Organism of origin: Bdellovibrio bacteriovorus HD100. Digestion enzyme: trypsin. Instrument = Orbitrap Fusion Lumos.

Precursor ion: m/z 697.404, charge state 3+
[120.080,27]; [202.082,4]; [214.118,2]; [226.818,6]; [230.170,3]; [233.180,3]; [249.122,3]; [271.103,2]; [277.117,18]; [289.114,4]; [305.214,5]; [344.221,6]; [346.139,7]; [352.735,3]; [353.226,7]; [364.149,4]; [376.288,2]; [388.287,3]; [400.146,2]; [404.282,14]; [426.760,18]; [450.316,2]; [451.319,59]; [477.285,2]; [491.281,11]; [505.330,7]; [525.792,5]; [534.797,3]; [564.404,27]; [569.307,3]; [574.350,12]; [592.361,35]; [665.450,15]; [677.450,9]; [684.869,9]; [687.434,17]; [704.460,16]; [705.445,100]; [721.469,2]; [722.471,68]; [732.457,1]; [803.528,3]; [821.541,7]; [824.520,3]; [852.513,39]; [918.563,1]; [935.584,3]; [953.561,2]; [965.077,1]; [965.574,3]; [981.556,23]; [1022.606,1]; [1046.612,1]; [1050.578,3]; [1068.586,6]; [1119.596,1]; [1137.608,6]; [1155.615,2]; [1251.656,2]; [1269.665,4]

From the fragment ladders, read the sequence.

The precursor m/z of 697.404 at charge 3+ translates to a neutral mass of 2089.190 Da.

Reading from the C-terminal end, the y series starts at water plus a proton (19.018):
y1 451.319: +432.301 = K(+304.21)
y2 564.404: +113.085 = L/I
y3 665.450: +101.046 = T
y4 722.471: +57.021 = G
y5 821.541: +99.070 = V
y6 935.584: +114.043 = N
y7 1022.606: +87.022 = S
Beyond the last y ion, up to the whole peptide (MH+): 1067.59 = an unassigned stretch

b series | from N-terminus | start H+ (1.007):
b1 404.282: +403.275 = V with the terminal +304.21
b2 505.330: +101.048 = T
b3 592.361: +87.031 = S
b4 705.445: +113.084 = L/I
b5 852.513: +147.068 = F
b6 981.556: +129.043 = E
b7 1068.586: +87.030 = S
b8 1155.615: +87.029 = S
b9 1269.665: +114.050 = N

The matched peptide is [TMTpro]-VTSIFESSNVGTLK[TMTpro], calculated mass 2089.192 Da. Caveat: nothing in these steps tells L from I.

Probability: 0.99
Fragment ions: 120.080: imm F | 202.082: internal-SN | 214.118: internal-NV | 249.122: internal-FE-CO | 271.103: internal-SSN-H2O | 277.117: internal-FE | 289.114: internal-SSN | 305.214: whole tag | 346.139: internal-FES-H2O | 352.735: y4-H2O²⁺ | 353.226: y4-NH3²⁺ | 364.149: internal-FES | 376.288: a1 | 404.282: b1 | 451.319: y1 | 505.330: b2 | 564.404: y2 | 574.350: b3-H2O | 592.361: b3 | 665.450: y3 | 677.450: a4 | 684.869: y10-NH3²⁺ | 687.434: b4-H2O | 704.460: y4-H2O | 705.445: b4 | 722.471: y4 | 803.528: y5-H2O | 821.541: y5 | 824.520: a5 | 852.513: b5 | 918.563: y6-NH3 | 935.584: y6 | 953.561: a6 | 981.556: b6 | 1022.606: y7 | 1050.578: b7-H2O | 1068.586: b7 | 1137.608: b8-H2O | 1155.615: b8 | 1251.656: b9-H2O | 1269.665: b9